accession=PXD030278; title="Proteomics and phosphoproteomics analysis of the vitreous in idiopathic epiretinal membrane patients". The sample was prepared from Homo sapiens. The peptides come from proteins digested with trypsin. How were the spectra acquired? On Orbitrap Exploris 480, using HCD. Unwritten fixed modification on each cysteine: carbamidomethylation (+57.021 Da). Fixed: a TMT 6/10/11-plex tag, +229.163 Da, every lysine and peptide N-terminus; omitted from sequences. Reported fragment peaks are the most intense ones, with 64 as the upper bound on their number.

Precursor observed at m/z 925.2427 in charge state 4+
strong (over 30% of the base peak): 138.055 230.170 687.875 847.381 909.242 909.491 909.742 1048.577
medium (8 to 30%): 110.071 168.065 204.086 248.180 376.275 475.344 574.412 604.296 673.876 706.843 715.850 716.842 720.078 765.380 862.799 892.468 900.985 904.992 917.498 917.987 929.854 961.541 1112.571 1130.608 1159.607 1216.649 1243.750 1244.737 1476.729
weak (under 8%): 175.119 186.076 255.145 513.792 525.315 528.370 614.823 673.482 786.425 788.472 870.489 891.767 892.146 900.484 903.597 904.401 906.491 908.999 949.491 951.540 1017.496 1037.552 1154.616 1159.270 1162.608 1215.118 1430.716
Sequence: GMADQDGLKPTIDKPSEDSPPLEM[Oxidation]LGPR, probable
Mods: oxidation on M24; Mass error: +2.9 ppm; Share of listed intensity explained: 61%; Bond coverage: 9 of 27; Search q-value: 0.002; Measured neutral mass: 3696.942 Da; Stretches of unproven order: G1-D4, Q5-D6, P10-D13, P15-D18, S19-P27
Peak assignments: [(175.119, "y1+"), (230.170, "cleaved tag"), (255.145, "y2-NH3+"), (525.315, "y5-CH4SO+"), (528.370, "int GLK"), (604.296, "b4+"), (687.875, "b9++"), (720.078, "b14+++"), (847.381, "b6+"), (862.799, "b18+++"), (892.468, "b13-NH3++"), (900.985, "b13++"), (904.401, "b7+"), (909.242, "prec-CH4SO++++"), (909.491, "prec-CH4SO++++ isotope"), (909.742, "prec-CH4SO++++ 2nd isotope"), (917.498, "y15-CH4SO++"), (949.491, "y15++"), (961.541, "y9-CH4SO+"), (1017.496, "b8+"), (1048.577, "y10-CH4SO+"), (1112.571, "y10+"), (1130.608, "y19-CH4SO++"), (1162.608, "y19++"), (1476.729, "y14-CH4SO+")]